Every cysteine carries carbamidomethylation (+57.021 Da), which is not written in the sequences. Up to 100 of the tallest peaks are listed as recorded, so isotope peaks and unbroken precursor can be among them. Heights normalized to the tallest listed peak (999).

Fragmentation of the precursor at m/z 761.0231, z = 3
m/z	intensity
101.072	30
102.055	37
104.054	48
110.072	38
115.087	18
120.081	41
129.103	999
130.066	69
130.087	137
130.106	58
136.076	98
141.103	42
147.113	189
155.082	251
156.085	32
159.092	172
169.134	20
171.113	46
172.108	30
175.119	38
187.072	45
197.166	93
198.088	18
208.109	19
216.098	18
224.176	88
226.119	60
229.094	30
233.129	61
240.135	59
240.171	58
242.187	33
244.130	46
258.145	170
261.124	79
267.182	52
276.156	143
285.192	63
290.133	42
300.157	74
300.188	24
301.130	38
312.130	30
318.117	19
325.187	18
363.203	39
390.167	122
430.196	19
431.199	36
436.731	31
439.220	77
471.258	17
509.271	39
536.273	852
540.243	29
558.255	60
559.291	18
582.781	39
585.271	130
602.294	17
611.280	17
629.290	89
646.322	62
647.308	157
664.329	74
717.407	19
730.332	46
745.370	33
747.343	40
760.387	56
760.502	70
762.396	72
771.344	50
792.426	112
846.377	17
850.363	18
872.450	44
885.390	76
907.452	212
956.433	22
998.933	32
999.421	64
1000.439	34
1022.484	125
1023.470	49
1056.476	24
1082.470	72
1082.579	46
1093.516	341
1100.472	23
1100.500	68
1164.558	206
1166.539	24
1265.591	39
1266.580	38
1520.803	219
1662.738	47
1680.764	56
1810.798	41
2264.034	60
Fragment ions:
y1 +K 147.113
y9 1093.516
y10 +A 1164.558
y10++ 582.781
b2 +KE 258.145
b5 +CLA 602.294
b15 1680.764
y1-H2O 129.103
y1-NH3 130.087
b2-H2O 240.135
b5-NH3 585.271
b10-NH3 1100.500
b15-H2O 1662.738
E immonium 102.055
M immonium 104.054
F immonium 120.081
Y immonium 136.076
y1-H2O M+1 130.106
Ranked matches:
1. KECLACRGAAAVFDMSYFGK 90%
Theoretical neutral mass: 2280.0490 Da
Matched intensity: 33%
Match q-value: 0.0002
Protein match: Sarcosine dehydrogenase, mitochondrial (SARDH, Q9UL12)
Location: 559-578
Taxon: Homo sapiens
Observed mass: 2280.047 Da

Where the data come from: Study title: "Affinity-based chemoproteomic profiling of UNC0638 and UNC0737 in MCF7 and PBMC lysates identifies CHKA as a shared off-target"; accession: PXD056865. Taxon: Homo sapiens. Conditions of this sample: strain: MCF7; material: whole cell lysate; extract: affinity pull-down on immobilised UNC0965 (biotinylated UNC0638). Protein digestion was performed with trypsin. The peptides were measured on Q Exactive. The software merged each recognised isotope cluster into one peak at charge 1.